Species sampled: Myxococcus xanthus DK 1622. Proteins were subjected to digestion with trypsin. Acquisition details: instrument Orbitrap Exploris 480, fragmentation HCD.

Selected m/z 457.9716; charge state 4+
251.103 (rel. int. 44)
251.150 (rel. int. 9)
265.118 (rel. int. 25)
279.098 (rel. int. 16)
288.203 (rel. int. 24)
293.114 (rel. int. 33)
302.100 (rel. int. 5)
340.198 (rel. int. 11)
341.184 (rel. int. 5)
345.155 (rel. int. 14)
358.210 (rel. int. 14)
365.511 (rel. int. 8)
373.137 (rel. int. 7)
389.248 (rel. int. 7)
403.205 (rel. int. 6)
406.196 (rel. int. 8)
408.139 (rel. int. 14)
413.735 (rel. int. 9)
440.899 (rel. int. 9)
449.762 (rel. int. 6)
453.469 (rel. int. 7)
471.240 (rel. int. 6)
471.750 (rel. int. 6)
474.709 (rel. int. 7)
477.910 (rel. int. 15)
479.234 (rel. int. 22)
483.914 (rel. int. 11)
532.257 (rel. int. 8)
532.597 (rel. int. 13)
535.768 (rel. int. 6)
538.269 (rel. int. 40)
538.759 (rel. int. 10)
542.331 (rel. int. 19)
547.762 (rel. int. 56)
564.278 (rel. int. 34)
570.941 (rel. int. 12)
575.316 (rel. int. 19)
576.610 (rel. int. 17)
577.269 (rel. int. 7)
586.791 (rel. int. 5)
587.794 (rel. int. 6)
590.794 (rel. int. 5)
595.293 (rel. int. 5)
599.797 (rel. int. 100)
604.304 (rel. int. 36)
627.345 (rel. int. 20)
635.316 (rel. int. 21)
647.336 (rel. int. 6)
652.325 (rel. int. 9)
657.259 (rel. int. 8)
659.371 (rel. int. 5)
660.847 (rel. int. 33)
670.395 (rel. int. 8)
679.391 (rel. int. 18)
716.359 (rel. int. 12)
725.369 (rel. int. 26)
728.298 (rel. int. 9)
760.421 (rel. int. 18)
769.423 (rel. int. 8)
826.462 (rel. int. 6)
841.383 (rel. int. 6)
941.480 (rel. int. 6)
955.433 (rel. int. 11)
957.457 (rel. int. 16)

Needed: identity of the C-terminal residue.
Lysine, written K.

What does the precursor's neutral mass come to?
1827.857 Da, from (m/z − 1.00728) × 4.

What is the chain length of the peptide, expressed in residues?
Peptide length = 17 residues.

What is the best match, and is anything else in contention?
- TDYEILHGMGHGEGGKK, almost certain, 99%

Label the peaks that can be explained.
  547.762 y11 2+
  538.269 y15 3+
  604.304 y12 2+
  660.847 y13 2+
  725.369 y14 2+
  479.234 y10 2+
  575.316 y6
  576.610 y16 3+
  957.457 y10
  408.139 int(DYE)
  716.359 y14-H2O 2+
  483.914 y14 3+
  538.759 y11-H2O 2+
  440.899 y13 3+
  406.196 int(YEI)
  365.511 y11 3+
  453.469 p-H2O 4+
  389.248 y4
  403.205 y12 3+
Probable second peptide in the scan: TAAGEDFHAINPK [z=3] - y3 358.210, y5 542.331, y6 679.391, y7 826.462, y8 941.480